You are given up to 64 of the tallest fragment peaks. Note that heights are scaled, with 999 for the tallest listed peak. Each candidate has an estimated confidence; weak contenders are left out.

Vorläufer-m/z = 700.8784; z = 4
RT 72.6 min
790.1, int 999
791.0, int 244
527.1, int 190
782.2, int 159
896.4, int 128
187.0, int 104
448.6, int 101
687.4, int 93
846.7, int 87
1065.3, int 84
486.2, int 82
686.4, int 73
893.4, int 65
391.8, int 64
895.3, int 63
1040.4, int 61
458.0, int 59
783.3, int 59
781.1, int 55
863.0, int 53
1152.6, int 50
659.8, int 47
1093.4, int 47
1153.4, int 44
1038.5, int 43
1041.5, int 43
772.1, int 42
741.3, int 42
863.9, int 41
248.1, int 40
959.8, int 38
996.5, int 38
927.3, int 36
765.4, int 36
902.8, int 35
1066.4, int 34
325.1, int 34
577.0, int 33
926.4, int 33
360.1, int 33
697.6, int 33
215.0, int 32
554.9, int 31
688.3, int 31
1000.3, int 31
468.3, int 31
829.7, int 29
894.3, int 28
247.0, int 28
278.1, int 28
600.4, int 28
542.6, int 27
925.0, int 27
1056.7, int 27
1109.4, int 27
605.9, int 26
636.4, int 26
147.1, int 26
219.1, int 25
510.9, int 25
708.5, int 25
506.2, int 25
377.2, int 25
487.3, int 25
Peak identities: 790.1 [y_15(2+)] | 527.1 [y_15(3+)] | 782.2 [b_16(2+)] | 187.0 [a_2] | 846.7 [y_16(2+)] | 1065.3 [y_20(2+)] | 486.2 [y_4] | 686.4 [y_6] | 996.5 [b_10] | 215.0 [b_2] | 468.3 [y_4-H2O] | 147.1 [y_1] | 487.3 [y_4 M+1]
Peptide: DVPASSDPLNIIPSGVRPPSDTVPNKK
Estimated probability: 0.99
Modified residues: none
Calculated monoisotopic mass: 2799.4767 Da
Error: +2.8 ppm
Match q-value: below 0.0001
Organism: Filifactor alocis

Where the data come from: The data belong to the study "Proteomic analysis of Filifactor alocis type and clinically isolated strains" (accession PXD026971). The sample was taken from Filifactor alocis. Experimental condition: material: cells; medium: fastidious anaerobe agar; time: 3 days; extract: tryptic digest (PreOmics iST). Proteins were proteolysed with trypsin. The fragmentation method was HCD, and the measurements were made on Orbitrap Fusion. The fragment scans are low resolution (about ±0.5 m/z).